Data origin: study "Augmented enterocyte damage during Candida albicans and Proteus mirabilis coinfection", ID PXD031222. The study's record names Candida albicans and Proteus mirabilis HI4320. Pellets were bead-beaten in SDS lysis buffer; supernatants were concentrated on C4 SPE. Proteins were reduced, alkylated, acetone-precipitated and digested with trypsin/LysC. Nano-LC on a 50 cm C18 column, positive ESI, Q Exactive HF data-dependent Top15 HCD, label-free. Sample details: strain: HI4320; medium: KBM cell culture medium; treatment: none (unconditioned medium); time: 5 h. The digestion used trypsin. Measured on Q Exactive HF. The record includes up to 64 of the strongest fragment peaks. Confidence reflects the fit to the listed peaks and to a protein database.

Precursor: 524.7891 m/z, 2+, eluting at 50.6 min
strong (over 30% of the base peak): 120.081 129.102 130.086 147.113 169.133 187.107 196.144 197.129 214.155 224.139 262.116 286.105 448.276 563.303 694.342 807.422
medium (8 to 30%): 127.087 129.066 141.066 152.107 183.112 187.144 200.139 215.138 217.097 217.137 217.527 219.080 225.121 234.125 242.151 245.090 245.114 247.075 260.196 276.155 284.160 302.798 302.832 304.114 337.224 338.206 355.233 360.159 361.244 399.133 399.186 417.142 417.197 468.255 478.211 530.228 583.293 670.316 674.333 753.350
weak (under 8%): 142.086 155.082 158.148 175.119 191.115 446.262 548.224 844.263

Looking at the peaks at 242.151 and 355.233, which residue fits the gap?
Subtraction gives 113.082, which matches the residue mass of leucine or isoleucine (L/I) (113.084).

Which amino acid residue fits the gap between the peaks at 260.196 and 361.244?
A residue mass of 101.048, that of threonine (T), matches the observed gap of 101.048.

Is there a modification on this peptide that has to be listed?
No reportable modification.

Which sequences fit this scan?
QLLMDSTIK, high

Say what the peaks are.
129.102 is y1-H2O+ | 130.086 is y1-NH3+ | 147.113 is y1+ | 214.155 is a2+ | 224.139 is b2-H2O+ | 225.121 is b2-NH3+ | 242.151 is b2+ | 260.196 is y2+ | 286.105 is int. DST-H2O | 304.114 is int. DST | 337.224 is b3-H2O+ | 338.206 is b3-NH3+ | 355.233 is b3+ | 360.159 is int. LMD | 361.244 is y3+ | 417.197 is int. DSTI | 448.276 is y4+ | 563.303 is y5+ | 583.293 is b5-H2O+ | 670.316 is b6-H2O+ | 694.342 is y6+ | 807.422 is y7+

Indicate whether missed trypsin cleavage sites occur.
Missed cleavages: none.